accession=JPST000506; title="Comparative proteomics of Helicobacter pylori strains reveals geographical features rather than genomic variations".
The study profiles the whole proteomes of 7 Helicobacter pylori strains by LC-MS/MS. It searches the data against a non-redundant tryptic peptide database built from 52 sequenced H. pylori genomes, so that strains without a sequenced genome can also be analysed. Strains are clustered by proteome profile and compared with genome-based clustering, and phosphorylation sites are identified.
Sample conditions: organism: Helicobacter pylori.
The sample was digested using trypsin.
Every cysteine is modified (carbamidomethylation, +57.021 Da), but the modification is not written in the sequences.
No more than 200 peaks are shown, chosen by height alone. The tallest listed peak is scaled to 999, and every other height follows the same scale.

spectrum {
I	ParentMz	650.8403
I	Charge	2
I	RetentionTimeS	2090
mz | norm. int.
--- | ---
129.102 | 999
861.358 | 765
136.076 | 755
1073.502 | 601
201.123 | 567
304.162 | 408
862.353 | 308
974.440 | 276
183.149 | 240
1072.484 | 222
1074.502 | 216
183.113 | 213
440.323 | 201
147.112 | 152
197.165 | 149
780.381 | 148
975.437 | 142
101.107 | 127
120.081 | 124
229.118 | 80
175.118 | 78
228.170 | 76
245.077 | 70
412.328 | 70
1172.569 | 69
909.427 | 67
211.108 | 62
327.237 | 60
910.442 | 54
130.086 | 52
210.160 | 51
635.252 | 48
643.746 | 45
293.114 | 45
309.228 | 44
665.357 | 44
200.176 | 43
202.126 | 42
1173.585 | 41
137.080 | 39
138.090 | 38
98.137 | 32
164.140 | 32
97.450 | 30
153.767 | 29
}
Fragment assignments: y1 +R (175.118) | y2 +E (304.162) | y5 +SED (635.252) | y7 +PE (861.358) | y8 +L (974.440) | y9 +V (1073.502) | y10 +V (1172.569) | b2 +KV (228.170) | b3 +V (327.237) | b4 +L (440.323) | b2-H2O (210.160) | b3-H2O (309.228) | a1 (101.107) | a2 (200.176) | a4 (412.328) | y8 iso1 (975.437) | y9 iso1 (1074.502)
Top hit: KVVLPESEDER
Conf.: firm
Not ruled out: none found
Molecular formula: C55H93N15O21 | Bonds covered: 7 of 10